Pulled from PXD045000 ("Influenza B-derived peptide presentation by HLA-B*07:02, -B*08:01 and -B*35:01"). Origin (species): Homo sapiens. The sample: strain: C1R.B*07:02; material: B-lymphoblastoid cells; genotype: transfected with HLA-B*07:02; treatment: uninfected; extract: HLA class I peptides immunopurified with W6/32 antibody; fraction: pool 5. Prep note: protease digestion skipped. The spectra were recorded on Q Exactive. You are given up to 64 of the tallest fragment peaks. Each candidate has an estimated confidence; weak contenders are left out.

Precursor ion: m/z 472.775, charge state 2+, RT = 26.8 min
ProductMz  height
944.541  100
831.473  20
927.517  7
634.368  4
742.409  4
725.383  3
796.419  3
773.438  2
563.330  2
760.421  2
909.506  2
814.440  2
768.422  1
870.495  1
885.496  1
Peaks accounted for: y5 at 563.330, y6 at 634.368, b7-NH3 at 725.383, b7 at 742.409, y7-NH3 at 773.438, b8-NH3 at 796.419, y8-NH3 at 870.495, prec at 944.541
Candidate: GPRAFGRAL 0.90
Formula: C42H69N15O10
Matched intensity: 78%
Backbone bonds with an ion: 3 of 8
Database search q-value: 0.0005
From protein: Protein PRRC2B (PRRC2B, Q5JSZ5)
Protein's organism: Homo sapiens
Measured neutral mass: 943.535 Da
Residues the ladder does not order: G1-R3, F5-R7, A8-L9